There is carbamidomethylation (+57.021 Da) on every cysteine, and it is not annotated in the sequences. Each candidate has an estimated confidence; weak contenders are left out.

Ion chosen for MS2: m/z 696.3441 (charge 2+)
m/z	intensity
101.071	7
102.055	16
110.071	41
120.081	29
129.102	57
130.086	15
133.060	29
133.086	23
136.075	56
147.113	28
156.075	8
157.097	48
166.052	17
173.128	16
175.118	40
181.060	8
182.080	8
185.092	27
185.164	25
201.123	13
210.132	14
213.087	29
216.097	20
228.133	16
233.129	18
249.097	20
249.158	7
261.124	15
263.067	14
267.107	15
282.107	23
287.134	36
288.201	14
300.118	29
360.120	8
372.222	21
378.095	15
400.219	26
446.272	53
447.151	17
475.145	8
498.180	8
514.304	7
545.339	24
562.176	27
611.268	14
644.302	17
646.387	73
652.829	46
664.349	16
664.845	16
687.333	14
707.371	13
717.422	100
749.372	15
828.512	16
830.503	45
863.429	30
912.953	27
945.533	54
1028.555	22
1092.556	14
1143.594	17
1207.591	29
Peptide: SPDM[Oxidation]DLATVSALR (99%)
Mods: oxidation on M4; Formula: C57H98N16O22S; Precursor error: -1.9 ppm; Bonds covered: 11 of 12; Protein: Pyrroline-5-carboxylate reductase 1, mitochondrial (PYCR1, P32322); Protein's organism: Homo sapiens; Observed mass: 1390.674 Da
Labelled peaks: 175.118 y1; 288.201 y2; 446.272 y4; 545.339 y5; 646.387 y6; 717.422 y7; 830.503 y8; 945.533 y9; 1092.556 y10; 1207.591 y11; 652.829 y12++; 185.092 b2; 300.118 b3; 447.151 b4; 562.176 b5; 1143.594 y11-CH4SO; 282.107 b3-H2O; 498.180 b5-CH4SO; 611.268 b6-CH4SO; 157.097 a2; 687.333 precursor-H2O++; 173.128 TV-CO internal; 201.123 TV internal; 213.087 PD internal; 263.067 DM[Oxidation] internal; 360.120 PDM[Oxidation] internal; 378.095 DM[Oxidation]D internal; 475.145 PDM[Oxidation]D internal

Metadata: Species: Homo sapiens. Sample conditions: extract: multidrug inhibitor bead kinase enrichment; method: 2 m monolithic silica-C18 column, Q Exactive. Frag. method: HCD.